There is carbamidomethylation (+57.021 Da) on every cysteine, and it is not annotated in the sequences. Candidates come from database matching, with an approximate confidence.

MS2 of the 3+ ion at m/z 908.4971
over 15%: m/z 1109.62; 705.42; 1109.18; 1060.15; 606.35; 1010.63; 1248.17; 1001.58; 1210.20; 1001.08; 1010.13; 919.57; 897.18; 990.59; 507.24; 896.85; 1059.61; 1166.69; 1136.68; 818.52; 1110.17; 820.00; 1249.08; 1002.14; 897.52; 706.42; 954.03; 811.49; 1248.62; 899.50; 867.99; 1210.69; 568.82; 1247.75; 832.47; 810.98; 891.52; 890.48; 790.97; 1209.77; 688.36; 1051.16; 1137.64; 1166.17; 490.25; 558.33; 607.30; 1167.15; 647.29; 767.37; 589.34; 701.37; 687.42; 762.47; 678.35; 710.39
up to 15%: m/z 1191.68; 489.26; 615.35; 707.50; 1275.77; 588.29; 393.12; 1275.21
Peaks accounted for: y3 at 393.12, y4 at 507.24, y5 at 606.35, y6 at 705.42, y7 at 818.52, y8 at 919.57, y9 at 990.59, b9 at 891.52, b16(2+) at 810.98, b20(2+) at 1010.13, b21(2+) at 1059.61, b22(2+) at 1109.62, b23(2+) at 1166.17, b24(2+) at 1209.77, b25(2+) at 1275.21, y4-H2O at 489.26, y4-NH3 at 490.25, y5-H2O at 588.29, y5-NH3 at 589.34, y6-H2O at 687.42, y6-NH3 at 688.36, y5+i at 607.30, y6+i at 706.42
Plausible peptides:
  GGRPLLIIAEDVEGEALATLVVNSMR 0.99
Molecular formula: C118H203N33O38S
Calculated monoisotopic mass: 2722.4688 Da
Mass error: +0.3 ppm
Share of listed intensity explained: 38%
Bonds covered: 11 of 25
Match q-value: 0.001
Organism: Acidithiobacillus caldus
Residues whose order the peaks leave open: G1-A9, E10-A16

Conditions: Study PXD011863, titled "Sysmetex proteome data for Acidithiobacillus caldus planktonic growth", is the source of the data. The sample analysed here came from Acidithiobacillus caldus. Conditions of this sample: material: planktonic cells. The peptides result from digestion with trypsin. Acquisition instrument: LTQ Orbitrap Elite. Fragment m/z values are accurate only to about 0.5.